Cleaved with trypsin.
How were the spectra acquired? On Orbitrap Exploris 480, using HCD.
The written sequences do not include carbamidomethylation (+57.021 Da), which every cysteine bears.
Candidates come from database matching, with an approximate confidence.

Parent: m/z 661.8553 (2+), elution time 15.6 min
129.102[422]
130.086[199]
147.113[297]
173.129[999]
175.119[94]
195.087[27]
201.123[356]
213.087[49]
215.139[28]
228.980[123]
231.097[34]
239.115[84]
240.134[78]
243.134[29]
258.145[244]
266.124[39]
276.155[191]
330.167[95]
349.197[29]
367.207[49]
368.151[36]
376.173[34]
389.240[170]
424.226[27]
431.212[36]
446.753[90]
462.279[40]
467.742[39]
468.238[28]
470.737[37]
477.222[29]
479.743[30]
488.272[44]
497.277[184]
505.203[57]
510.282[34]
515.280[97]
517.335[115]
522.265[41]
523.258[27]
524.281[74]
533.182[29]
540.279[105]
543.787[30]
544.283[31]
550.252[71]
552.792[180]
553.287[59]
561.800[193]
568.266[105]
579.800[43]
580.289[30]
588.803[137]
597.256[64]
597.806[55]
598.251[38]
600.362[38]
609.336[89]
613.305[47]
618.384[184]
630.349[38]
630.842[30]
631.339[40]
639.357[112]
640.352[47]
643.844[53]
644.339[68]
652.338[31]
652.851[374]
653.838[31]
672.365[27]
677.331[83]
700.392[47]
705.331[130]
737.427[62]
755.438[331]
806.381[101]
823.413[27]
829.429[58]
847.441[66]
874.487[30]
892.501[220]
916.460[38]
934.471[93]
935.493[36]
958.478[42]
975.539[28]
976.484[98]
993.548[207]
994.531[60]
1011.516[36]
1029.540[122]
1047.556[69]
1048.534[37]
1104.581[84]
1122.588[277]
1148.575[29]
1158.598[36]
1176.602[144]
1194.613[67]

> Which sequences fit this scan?
1. SIETHHTKLEK - 99%

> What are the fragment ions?
y1-H2O 129.102, y1-NH3 130.086, y1 147.113, a2 173.129, b2 201.123, int. ET-H2O 213.087, int. IE-CO 215.139, int. ET 231.097, int. TH 239.115, int. IE 243.134, y2-H2O 258.145, y2 276.155, b3 330.167, int. HTK-H2O 349.197, int. HTK 367.207, int. THH 376.173, y3 389.240, b4 431.212, y7(2+) 446.753, b8(2+) 467.742, int. THHT 477.222, y8-H2O(2+) 488.272, y8(2+) 497.277, b9-H2O(2+) 515.280, y4 517.335, b9(2+) 524.281, a5 540.279, y9-H2O(2+) 552.792, y9-NH3(2+) 553.287, y9(2+) 561.800, b5 568.266, b10-H2O(2+) 579.800, b10-NH3(2+) 580.289, b10(2+) 588.803, y10-H2O(2+) 609.336, y5 618.384, prec-H2O(2+) 652.851, b6 705.331, y6-H2O 737.427, y6 755.438, b7 806.381, y7-H2O 874.487, y7 892.501, b8-H2O 916.460, b8 934.471, y8-H2O 975.539, y8 993.548, b9-H2O 1029.540, b9 1047.556, y9-H2O 1104.581, y9 1122.588, b10-H2O 1158.598, b10 1176.602

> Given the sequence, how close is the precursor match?
Expected m/z 661.8568; deviation -2.2 ppm.

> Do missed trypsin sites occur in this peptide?
The enzyme failed to cut after K8, giving a count of 1.

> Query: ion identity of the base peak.
m/z 173.129 corresponds to a2, i.e. the first 2 residues (SI), charge 1+, minus CO.